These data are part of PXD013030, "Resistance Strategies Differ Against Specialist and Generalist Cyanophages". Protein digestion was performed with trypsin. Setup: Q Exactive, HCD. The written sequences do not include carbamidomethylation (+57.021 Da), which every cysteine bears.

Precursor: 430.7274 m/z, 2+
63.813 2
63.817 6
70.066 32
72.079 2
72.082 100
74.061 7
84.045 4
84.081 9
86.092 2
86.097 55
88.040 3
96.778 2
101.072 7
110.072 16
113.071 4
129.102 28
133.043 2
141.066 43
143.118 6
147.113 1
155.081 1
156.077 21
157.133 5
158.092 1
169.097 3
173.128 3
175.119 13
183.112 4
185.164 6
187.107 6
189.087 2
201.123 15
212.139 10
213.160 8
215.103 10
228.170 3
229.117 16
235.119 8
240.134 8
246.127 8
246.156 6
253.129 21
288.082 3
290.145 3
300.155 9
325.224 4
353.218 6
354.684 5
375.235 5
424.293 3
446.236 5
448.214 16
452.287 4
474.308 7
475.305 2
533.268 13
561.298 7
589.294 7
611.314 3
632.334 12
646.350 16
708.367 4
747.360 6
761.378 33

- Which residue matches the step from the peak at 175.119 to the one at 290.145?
  The difference is 115.026, which corresponds to aspartate (D), residue mass 115.027.

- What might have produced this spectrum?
  1. LDALGTDR (0.99)

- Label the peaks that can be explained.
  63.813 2 ?
63.817 6 ?
70.066 32 ?
72.079 2 ?
72.082 100 ?
74.061 7 imm. T
84.045 4 ?
84.081 9 ?
86.092 2 ?
86.097 55 imm. L/I
88.040 3 imm. D
96.778 2 ?
101.072 7 ?
110.072 16 ?
113.071 4 ?
129.102 28 ?
133.043 2 ?
141.066 43 ?
143.118 6 ?
147.113 1 ?
155.081 1 ?
156.077 21 ?
157.133 5 ?
158.092 1 y1-NH3
169.097 3 ?
173.128 3 ?
175.119 13 y1
183.112 4 ?
185.164 6 ?
187.107 6 ?
189.087 2 ?
201.123 15 a2
212.139 10 ?
213.160 8 ?
215.103 10 ?
228.170 3 ?
229.117 16 b2
235.119 8 ?
240.134 8 ?
246.127 8 ?
246.156 6 ?
253.129 21 ?
288.082 3 ?
290.145 3 y2
300.155 9 b3
325.224 4 ?
353.218 6 ?
354.684 5 ?
375.235 5 ?
424.293 3 ?
446.236 5 ?
448.214 16 y4
452.287 4 ?
474.308 7 ?
475.305 2 ?
533.268 13 ?
561.298 7 y5
589.294 7 ?
611.314 3 ?
632.334 12 y6
646.350 16 ?
708.367 4 ?
747.360 6 y7
761.378 33 ?

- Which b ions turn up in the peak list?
  b2 and b3.

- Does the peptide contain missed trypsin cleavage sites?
  Count: 0.

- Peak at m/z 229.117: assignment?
  The peak at m/z 229.117 is the ion b2, which here means the first 2 residues (LD), charge 1+.